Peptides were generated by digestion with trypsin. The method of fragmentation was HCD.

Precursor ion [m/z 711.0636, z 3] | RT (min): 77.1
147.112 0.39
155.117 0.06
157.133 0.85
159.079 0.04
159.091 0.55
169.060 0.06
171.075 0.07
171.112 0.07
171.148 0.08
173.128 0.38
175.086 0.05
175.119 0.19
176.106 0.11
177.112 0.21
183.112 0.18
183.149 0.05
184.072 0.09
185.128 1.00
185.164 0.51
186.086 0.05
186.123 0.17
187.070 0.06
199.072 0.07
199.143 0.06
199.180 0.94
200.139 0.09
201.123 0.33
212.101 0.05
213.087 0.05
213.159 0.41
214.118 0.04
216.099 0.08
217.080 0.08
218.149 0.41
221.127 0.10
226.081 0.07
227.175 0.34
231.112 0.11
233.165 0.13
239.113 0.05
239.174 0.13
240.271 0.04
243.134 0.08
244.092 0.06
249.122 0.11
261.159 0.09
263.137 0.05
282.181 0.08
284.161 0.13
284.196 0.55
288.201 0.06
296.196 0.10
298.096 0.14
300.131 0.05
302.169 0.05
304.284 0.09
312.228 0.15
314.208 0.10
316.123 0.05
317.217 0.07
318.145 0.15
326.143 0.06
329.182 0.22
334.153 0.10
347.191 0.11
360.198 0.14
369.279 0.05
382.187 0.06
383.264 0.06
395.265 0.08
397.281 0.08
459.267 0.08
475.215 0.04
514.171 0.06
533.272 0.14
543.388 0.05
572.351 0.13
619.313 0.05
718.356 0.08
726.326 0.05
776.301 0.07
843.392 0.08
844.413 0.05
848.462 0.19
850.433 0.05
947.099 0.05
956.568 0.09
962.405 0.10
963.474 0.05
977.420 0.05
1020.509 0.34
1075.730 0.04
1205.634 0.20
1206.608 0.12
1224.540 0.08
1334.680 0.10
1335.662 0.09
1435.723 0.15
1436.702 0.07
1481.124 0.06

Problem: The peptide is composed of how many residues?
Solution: 20 residues long.

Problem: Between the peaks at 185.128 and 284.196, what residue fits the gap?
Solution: Gap: 99.068 | Match: valine (V) | Residue mass: 99.068

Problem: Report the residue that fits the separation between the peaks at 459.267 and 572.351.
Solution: Peak-to-peak difference 113.084; matches leucine or isoleucine (L/I), residue mass 113.084.

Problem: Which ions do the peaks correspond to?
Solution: 157.133 -> a2, 175.119 -> y1, 185.128 -> b2, 284.161 -> internal-TVT-H2O, 284.196 -> b3, 296.196 -> internal-IVT-H2O, 302.169 -> internal-TVT, 312.228 -> internal-VIV, 314.208 -> internal-IVT, 360.198 -> y3, 397.281 -> b4, 459.267 -> y4, 572.351 -> y5, 718.356 -> y13++, 848.462 -> y7, 1020.509 -> y9, 1205.634 -> y11, 1435.723 -> y13

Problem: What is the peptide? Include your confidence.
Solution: AIVIVTVTEGKGDFELVGQR
Probability correct: 0.99